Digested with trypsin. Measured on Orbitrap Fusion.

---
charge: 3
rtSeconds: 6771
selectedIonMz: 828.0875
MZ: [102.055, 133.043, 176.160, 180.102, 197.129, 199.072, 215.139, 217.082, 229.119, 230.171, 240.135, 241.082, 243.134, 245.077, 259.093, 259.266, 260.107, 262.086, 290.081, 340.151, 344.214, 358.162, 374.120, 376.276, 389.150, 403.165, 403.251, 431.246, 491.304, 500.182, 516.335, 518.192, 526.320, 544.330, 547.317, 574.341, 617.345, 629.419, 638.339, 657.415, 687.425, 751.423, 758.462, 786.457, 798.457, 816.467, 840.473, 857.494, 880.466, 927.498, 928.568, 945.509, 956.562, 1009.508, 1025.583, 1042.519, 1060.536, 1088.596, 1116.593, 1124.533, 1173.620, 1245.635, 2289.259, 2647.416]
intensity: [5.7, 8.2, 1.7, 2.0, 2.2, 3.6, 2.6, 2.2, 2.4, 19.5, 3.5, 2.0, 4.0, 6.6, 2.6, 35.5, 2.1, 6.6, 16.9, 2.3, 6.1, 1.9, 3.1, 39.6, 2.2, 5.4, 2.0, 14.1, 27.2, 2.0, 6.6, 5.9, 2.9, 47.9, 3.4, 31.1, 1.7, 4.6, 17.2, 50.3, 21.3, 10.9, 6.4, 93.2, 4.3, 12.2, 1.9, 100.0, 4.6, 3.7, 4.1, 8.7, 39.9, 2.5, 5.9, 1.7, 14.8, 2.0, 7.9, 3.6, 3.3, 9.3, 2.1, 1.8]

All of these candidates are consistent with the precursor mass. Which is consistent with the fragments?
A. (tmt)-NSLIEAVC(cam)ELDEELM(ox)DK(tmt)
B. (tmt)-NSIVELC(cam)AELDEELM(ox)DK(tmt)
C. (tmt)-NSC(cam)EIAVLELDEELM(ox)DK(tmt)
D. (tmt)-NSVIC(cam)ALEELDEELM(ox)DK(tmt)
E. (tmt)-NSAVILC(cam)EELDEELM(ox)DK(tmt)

Final answer: A, (tmt)-NSLIEAVC(cam)ELDEELM(ox)DK(tmt).

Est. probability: 0.99
Ion assignments:
ion	m/z
b_6	857.494
b_5	786.457
b_4	657.415
b_3	544.330
b_7	956.562
y_1	376.276
y_3-64	574.341
y_2	491.304
y_4-64	687.425
cleaved tag	230.171
y_3	638.339
C(cam)E internal	290.081
y_7-64	1060.536
b_2	431.246
y_5-64	816.467
y_4	751.423
b_9	1245.635
y_6-64	945.509
C(cam) immonium	133.043
b_8	1116.593
DE internal	245.077
C(cam)E-28 internal	262.086
a_3	516.335
a_5	758.462
b_1	344.214
C(cam)ELD internal	518.192
E immonium	102.055
C(cam)EL internal	403.165
a_4	629.419
y_5	880.466
a_7	928.568
IE internal	243.134
y_7	1124.533
y_8-64	1173.620
DEE internal	374.120
b_3-18	526.320
IE-28 internal	215.139
EE internal	259.093
y_6	1009.508
LD internal	229.119
ELD-18 internal	340.151
DE-28 internal	217.082
VC(cam)E internal	389.150
VC(cam) internal	260.107
a_2	403.251
EE-18 internal	241.082
a_8	1088.596
ELD internal	358.162
b_6-17	840.473